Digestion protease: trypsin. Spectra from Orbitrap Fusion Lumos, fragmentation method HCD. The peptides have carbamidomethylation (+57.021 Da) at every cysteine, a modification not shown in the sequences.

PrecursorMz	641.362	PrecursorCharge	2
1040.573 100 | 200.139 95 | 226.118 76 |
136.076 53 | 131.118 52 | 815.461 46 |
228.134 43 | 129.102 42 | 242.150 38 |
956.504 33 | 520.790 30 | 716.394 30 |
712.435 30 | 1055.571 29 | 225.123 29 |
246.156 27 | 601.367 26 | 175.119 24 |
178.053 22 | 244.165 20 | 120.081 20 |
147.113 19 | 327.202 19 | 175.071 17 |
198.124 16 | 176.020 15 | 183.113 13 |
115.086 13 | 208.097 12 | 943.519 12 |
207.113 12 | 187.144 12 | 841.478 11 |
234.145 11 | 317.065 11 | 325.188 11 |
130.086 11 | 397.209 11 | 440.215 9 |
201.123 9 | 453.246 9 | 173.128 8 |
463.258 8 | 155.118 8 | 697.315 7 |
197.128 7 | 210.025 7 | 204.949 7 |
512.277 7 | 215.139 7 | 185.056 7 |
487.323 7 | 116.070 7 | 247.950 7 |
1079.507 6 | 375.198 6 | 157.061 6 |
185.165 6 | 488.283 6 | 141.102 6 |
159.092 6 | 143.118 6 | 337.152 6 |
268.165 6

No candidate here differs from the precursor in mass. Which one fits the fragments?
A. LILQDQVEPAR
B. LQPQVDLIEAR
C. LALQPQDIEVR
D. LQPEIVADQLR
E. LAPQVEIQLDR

Chosen: B (LQPQVDLIEAR). The number of matched b and y ions is 2 for A, 11 for B, 1 for C, 5 for D and 1 for E.

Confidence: very strong
Annotated peaks: 1040.573 = y9, 815.461 = y7, 242.150 = b2, 520.790 = y9²⁺, 716.394 = y6, 225.123 = b2-NH3, 246.156 = y2, 601.367 = y5, 175.119 = y1, 943.519 = y8, 325.188 = PQV internal, 440.215 = PQVD internal, 453.246 = QPQV internal, 463.258 = y8-H2O²⁺, 512.277 = y9-NH3²⁺, 375.198 = y3, 488.283 = y4